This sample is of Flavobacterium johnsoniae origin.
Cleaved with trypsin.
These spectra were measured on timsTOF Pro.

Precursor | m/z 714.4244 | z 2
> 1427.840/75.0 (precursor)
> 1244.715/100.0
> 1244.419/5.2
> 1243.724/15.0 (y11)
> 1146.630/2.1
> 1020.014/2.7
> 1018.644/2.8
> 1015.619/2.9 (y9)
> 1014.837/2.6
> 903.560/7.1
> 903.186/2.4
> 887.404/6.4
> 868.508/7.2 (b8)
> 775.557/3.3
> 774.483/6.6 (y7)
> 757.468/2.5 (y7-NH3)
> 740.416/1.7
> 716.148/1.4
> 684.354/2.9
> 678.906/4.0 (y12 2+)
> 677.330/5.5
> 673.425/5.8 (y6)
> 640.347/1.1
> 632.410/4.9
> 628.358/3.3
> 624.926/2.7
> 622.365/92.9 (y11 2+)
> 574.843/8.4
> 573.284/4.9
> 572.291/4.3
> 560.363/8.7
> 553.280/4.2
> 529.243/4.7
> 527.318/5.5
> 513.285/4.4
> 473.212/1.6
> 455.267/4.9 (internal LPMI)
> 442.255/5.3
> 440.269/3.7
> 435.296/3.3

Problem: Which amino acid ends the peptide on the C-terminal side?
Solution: That is arginine (R).

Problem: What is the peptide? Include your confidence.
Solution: ALPMIQTIGSLKR (confidence 99%)